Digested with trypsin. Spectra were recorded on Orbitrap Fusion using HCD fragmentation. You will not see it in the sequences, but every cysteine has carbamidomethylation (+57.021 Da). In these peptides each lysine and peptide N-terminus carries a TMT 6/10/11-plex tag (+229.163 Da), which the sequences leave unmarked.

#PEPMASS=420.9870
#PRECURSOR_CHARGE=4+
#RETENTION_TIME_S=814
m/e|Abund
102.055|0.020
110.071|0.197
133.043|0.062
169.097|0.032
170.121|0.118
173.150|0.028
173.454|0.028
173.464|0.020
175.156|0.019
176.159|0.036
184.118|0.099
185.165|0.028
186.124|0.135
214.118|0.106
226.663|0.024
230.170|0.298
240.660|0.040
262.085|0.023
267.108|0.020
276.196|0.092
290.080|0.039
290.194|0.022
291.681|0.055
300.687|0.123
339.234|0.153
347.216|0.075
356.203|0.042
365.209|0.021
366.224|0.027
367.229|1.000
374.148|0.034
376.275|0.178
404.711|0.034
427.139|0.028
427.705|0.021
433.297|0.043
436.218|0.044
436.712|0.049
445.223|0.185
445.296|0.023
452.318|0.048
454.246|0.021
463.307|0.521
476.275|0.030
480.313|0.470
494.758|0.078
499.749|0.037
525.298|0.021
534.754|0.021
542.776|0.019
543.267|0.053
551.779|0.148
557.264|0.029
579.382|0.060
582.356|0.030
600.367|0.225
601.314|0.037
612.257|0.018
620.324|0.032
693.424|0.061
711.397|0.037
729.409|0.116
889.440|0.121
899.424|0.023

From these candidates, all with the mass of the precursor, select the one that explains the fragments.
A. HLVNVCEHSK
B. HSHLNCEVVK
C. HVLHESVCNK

A
Count the b and y ions that match: 19 for A, 3 for B and 6 for C.

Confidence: very high
Annotation: immonium E = 102.055, immonium H = 110.071, immonium C(cam) = 133.043, b1++ = 184.118, internal VN-CO = 186.124, internal VN = 214.118, tag ion = 230.170, b2++ = 240.660, internal CE-CO = 262.085, internal EH = 267.108, internal CE = 290.080, b3++ = 290.194, y3-H2O++ = 291.681, y3++ = 300.687, a1+ = 339.234, b4++ = 347.216, y4-H2O++ = 356.203, y4++ = 365.209, b1+ = 367.229, internal NVC = 374.148, y1+ = 376.275, internal CEH = 427.139, y5-H2O++ = 436.218, y5-NH3++ = 436.712, y5++ = 445.223, y2-H2O+ = 445.296, a2+ = 452.318, y2+ = 463.307, b2+ = 480.313, y6++ = 494.758, y7-H2O++ = 542.776, y7-NH3++ = 543.267, y7++ = 551.779, b3+ = 579.382, y3-H2O+ = 582.356, y3+ = 600.367, y8++ = 601.314, b4+ = 693.424, y4-H2O+ = 711.397, y4+ = 729.409, y5+ = 889.440